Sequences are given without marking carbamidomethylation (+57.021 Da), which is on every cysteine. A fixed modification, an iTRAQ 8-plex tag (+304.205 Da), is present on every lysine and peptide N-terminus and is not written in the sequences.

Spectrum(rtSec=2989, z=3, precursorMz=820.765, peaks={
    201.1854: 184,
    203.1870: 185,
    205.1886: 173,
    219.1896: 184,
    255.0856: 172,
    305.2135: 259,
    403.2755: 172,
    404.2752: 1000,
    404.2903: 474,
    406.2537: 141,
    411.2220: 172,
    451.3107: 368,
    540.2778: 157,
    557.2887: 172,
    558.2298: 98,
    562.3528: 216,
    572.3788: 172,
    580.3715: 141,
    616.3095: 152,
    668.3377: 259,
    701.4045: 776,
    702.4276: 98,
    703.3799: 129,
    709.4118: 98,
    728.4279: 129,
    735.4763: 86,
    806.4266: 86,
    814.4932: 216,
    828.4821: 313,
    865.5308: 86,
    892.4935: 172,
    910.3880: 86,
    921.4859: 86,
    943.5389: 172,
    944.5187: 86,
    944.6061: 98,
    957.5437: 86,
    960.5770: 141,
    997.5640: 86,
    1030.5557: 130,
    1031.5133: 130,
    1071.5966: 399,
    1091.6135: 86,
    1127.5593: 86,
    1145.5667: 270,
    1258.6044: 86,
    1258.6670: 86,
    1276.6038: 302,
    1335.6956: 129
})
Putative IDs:
- VPAELEQIMDSDTFEK (0.99)
Modified residues: only the fixed ones
Monoisotopic mass: 2459.2715 Da
Intensity explained: 54%
Bonds covered: 12 of 15
From protein: CAAX prenyl protease 1 homolog (Zmpste24, Q80W54)
Residues: 51-66
Residues whose order the peaks leave open: P2-A3, S11-D12, T13-F14
Interpreted peaks:
  451.31 y1
  580.37 y2
  828.48 y4
  1030.56 y6
  1145.57 y7
  1276.60 y8
  404.28 b1
  572.38 b3
  701.40 b4
  814.49 b5
  943.54 b6
  1071.60 b7
  562.35 y2-H2O
  709.41 y3-H2O
  1127.56 y7-H2O
  1258.60 y8-H2O
  411.22 int(PAEL)
  305.21 whole tag

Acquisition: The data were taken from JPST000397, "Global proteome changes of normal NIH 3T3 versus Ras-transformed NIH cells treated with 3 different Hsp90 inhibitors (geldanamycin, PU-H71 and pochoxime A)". The sample was obtained from Mus musculus. Sample details: material: cultured fibroblast cells; time: 24 h treatment; medium: DMEM with 10% fetal bovine serum; mixed in run: normal NIH-3T3 and Ras-transformed NIH-3T3 cells treated with vehicle (DMSO), geldanamycin, PU-H71 or pochoxime A. The peptides come from proteins digested with trypsin. Spectrometer: TripleTOF 5600.